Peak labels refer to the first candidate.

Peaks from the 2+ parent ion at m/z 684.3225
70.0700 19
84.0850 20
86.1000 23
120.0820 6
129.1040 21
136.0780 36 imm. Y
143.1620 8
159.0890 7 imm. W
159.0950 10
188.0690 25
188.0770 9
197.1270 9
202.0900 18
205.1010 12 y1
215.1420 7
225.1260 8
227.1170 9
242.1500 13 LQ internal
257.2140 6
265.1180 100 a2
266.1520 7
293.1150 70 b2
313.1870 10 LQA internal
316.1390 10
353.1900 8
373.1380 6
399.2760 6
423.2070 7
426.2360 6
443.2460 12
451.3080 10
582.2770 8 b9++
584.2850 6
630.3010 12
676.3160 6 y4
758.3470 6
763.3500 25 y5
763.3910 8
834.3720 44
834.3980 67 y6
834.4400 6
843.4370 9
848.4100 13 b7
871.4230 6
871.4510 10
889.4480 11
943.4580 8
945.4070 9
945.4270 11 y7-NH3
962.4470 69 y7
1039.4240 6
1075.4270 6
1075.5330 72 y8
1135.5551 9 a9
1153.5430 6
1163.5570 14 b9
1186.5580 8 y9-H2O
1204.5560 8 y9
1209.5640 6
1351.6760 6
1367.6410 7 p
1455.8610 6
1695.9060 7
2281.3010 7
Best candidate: YELQASRWEW (0.99)
Elemental formula: C64H86N16O18; Monoisotopic mass: 1366.6306 Da; Bond coverage: 8 of 9; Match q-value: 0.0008; Protein match: Host cell factor 1 (HCFC1, P51610); Residues: 111-120; Precursor neutral mass: 1366.630 Da

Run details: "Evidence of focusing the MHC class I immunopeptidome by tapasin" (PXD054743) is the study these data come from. Organism of origin: Homo sapiens. The sample: strain: LCL 721.220; material: B-lymphoblast cell line; genotype: HLA-B*44:02 with tapasin; extract: MHC class I immunoaffinity purified peptides, acid eluted; fraction: 8. Protease digestion: not performed. The data come from TripleTOF 5600.